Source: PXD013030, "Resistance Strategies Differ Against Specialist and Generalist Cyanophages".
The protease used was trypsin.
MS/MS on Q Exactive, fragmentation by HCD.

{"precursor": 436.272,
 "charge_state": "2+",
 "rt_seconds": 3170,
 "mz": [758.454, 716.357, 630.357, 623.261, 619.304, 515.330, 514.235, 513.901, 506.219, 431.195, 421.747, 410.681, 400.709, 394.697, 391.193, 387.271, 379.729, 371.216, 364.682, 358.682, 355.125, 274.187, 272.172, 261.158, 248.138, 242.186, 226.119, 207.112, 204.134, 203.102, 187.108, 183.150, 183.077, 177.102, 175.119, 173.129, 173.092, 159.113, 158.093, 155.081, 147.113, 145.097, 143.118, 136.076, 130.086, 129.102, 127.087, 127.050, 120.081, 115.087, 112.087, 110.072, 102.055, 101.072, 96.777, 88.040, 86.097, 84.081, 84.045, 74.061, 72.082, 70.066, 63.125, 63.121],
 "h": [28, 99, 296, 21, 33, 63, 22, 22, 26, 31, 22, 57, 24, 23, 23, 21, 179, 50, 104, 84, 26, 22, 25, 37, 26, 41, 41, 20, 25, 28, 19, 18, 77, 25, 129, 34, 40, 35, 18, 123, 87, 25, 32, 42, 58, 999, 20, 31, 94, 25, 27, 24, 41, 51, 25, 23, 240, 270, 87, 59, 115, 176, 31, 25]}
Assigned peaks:
175.12 → y1
274.19 → y2
387.27 → y3
515.33 → y4
630.36 → y5
758.45 → y6
379.73 → y6++
242.19 → b2
158.09 → y1-NH3
371.22 → y6-NH3++
72.08 → imm V
84.05 → imm Q-NH3
84.08 → imm K-NH3
86.10 → imm L/I
88.04 → imm D
101.07 → imm Q
112.09 → imm R-NH3
Possible sequences:
1. LKDQLVR: 0.99
Cleavages seen: 6 of 6
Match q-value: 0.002
Measured neutral mass: 870.529 Da
Order taken from the database: none